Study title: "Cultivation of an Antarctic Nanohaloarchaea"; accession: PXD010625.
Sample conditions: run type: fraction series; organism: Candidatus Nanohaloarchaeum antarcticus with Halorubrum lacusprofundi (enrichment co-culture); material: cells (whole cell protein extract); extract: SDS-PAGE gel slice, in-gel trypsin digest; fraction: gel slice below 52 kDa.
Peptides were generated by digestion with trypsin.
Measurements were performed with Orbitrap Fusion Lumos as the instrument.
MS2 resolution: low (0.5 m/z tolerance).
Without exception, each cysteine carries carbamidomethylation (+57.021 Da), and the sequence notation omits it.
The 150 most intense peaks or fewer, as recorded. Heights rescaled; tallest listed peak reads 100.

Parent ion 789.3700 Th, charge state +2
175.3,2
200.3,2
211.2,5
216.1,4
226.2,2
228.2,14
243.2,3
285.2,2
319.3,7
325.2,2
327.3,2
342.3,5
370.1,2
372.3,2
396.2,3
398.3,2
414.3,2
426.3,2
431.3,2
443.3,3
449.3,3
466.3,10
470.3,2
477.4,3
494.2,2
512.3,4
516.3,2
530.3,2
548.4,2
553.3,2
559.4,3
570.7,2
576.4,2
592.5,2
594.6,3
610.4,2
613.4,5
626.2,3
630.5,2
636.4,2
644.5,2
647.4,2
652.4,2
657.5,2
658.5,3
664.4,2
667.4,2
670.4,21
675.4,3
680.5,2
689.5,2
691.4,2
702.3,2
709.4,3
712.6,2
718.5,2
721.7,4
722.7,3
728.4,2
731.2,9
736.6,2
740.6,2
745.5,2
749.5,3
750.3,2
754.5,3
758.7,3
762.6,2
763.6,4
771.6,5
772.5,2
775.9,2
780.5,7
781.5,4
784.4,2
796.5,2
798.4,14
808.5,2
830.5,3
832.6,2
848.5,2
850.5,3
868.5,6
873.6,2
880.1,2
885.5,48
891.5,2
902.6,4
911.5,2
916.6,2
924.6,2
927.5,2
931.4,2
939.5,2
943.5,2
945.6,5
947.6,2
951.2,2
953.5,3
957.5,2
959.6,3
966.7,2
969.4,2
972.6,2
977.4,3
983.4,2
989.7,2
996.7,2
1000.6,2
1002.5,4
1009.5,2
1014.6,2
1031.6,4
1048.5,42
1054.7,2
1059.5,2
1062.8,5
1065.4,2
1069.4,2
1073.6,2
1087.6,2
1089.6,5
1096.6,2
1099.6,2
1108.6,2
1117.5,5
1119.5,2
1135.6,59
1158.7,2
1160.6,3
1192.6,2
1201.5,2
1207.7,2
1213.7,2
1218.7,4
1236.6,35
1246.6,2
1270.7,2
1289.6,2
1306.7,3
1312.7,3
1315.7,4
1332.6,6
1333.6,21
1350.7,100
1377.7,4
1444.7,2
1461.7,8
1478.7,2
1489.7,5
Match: VQNTSYSQGFFGSR, confident, 99%
Calculated mass: 1576.7270 Da
Error: -1.0 ppm
Bonds covered: 12 of 13
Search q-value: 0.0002
Residues the ladder does not order: G12-S13
Identified fragments: 175.3 -> y1 | 211.2 -> b2-NH3 | 228.2 -> b2 | 319.3 -> y3 | 342.3 -> b3 | 443.3 -> b4 | 449.3 -> y4-NH3 | 466.3 -> y4 | 512.3 -> b5-H2O | 613.4 -> y5 | 670.4 -> y6 | 675.4 -> b6-H2O | 731.2 -> y13-H2O(2+) | 798.4 -> y7 | 868.5 -> y8-NH3 | 885.5 -> y8 | 1031.6 -> y9-NH3 | 1048.5 -> y9 | 1117.5 -> y10-H2O | 1135.6 -> y10 | 1218.7 -> y11-H2O | 1236.6 -> y11 | 1332.6 -> y12-H2O | 1333.6 -> y12-NH3 | 1350.7 -> y12 | 1461.7 -> y13-NH3 | 1478.7 -> y13